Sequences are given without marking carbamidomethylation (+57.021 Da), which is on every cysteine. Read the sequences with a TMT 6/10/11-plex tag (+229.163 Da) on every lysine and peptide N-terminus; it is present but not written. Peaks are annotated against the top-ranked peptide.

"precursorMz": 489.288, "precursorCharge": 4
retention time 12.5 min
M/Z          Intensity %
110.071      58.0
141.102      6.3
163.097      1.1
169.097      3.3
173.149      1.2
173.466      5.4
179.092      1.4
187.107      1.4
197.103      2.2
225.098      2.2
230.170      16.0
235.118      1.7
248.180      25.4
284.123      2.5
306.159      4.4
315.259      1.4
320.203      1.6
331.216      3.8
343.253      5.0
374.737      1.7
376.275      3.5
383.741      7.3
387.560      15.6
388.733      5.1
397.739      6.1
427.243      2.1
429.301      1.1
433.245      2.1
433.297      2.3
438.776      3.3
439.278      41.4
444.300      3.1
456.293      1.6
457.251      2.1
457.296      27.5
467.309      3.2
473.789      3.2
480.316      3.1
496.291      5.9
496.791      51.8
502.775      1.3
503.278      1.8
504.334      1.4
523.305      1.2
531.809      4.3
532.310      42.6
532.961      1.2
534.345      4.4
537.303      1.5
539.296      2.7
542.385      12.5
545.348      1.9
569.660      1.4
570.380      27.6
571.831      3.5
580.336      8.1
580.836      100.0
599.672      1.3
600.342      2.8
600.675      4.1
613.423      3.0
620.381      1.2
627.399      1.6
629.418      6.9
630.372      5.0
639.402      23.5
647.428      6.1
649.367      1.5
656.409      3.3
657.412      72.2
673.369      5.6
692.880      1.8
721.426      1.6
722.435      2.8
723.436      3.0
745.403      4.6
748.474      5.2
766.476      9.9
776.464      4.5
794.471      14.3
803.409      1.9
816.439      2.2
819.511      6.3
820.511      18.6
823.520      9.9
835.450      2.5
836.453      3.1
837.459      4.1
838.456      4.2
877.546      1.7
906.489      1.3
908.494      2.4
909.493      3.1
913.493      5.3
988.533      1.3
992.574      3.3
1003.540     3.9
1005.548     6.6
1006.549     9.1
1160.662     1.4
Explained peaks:
| m/z | ion |
|---|---|
| 657.412 | b4 |
| 570.380 | b3 |
| 457.296 | b2 |
| 639.402 | b4-H2O |
| 230.170 | whole tag |
| 542.385 | a3 |
| 629.418 | a4 |
| 534.345 | y3 |
| 376.275 | y1 |
| 433.297 | y2 |
| 692.880 | y11 2+ |
| 649.367 | y10 2+ |
| 429.301 | a2 |
Candidate: NIISEIYGTISTGK
Match confidence: 85%
Modified residues: only the fixed ones | Chemical formula: C82[13C]8H150N18[15N]2O27 | Calculated mass: 1953.1188 Da | Matched intensity: 24% | Bonds covered: 6 of 13 | From protein: Serine/threonine-protein kinase RIO1 (CTHT_0021480, G0S3J5) | Taxon: Chaetomium thermophilum

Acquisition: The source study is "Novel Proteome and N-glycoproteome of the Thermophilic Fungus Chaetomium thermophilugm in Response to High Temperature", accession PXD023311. The specimen is from Thermochaetoides thermophila. Recorded for this sample: strain: CGMCC 3.17990; material: mycelium; medium: CCM medium; time: 3 days growth; temperature: 30, 50 and 55 °C mixed in one TMT set; fraction: 18. Digestion was done with trypsin. Fragmentation: HCD; instrument: Q Exactive Plus.